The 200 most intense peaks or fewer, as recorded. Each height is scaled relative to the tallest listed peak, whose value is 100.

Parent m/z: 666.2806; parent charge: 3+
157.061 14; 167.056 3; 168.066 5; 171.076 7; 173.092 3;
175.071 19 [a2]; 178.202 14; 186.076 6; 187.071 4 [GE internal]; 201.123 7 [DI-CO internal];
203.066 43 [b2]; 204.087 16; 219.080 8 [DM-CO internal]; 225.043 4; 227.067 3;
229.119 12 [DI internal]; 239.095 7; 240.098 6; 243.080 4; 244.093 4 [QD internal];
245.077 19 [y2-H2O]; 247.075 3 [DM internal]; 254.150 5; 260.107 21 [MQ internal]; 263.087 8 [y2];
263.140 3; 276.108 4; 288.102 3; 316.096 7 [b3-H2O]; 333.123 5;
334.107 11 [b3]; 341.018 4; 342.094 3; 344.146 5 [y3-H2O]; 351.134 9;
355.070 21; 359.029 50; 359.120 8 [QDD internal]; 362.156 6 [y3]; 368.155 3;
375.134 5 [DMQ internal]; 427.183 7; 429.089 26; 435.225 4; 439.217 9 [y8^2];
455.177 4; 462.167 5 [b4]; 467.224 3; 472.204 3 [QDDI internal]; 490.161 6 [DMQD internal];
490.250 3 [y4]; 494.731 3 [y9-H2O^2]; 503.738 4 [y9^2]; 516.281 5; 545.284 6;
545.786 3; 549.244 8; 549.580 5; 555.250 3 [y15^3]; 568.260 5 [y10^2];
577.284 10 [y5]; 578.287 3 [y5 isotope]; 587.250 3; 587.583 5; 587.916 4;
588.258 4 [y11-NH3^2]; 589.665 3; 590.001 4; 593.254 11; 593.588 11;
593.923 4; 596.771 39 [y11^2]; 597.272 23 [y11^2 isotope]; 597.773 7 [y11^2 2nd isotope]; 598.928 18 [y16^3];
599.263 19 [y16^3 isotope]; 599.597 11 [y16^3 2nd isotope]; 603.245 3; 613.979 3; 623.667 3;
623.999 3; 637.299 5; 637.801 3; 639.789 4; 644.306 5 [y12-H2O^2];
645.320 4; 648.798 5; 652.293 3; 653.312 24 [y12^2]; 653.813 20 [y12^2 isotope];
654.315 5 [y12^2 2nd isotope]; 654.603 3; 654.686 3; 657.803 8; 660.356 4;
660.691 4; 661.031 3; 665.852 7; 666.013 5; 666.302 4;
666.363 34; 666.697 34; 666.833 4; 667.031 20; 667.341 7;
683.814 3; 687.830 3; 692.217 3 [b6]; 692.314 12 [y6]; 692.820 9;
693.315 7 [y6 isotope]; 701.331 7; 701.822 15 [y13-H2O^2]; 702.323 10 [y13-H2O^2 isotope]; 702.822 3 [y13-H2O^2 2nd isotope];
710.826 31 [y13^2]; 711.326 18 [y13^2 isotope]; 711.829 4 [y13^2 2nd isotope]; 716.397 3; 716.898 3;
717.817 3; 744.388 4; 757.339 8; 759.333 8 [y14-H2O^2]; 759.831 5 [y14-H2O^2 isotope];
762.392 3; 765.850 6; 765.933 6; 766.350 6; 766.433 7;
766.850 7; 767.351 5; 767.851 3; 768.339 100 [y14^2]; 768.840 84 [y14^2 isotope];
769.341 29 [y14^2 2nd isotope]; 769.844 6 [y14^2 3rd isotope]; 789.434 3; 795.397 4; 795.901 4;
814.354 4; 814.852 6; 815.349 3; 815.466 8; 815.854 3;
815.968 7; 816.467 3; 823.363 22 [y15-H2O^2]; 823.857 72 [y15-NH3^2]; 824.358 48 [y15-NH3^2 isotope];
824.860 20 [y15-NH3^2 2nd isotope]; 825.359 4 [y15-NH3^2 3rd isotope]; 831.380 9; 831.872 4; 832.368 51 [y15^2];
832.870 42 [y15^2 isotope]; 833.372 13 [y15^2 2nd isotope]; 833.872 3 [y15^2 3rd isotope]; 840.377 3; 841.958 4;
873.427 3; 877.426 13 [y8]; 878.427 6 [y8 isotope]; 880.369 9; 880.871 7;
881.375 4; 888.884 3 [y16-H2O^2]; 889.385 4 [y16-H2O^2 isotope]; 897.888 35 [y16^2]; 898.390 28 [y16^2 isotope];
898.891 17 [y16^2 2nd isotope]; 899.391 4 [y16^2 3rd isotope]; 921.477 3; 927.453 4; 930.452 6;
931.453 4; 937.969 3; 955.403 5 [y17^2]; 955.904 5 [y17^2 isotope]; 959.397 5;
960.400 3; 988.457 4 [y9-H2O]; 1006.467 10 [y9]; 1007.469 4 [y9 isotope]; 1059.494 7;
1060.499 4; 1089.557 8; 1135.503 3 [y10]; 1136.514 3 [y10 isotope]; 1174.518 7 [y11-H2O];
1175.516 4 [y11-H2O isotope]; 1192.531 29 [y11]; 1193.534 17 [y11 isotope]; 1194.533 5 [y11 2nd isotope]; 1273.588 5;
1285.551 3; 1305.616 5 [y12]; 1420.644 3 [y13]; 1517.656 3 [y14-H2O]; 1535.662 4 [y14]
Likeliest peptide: SDMQDDIGEEGKDSKVED
Posterior probability: 99%
Other possibilities: nothing close
Mods: none | Calculated mass: 1995.8215 Da | Error: -0.8 ppm | Intensity explained: 64% | Cleavages seen: 15 of 17 | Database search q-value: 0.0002 | From protein: 14-3-3 domain-containing protein (LOC112280196, A9SZ47) | Residues: 236-253 | Taxon: Physcomitrium patens | Observed mass: 1995.820 Da | Order not shown by the fragments: G11-K12, E17-D18

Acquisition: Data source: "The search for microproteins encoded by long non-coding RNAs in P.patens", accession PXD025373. Species: Physcomitrium patens. Sample details: material: gametophore; extract: endogenous peptides. No protease step here; the peptides were measured undigested. Instrument used: Q Exactive HF. Fragmentation used: HCD.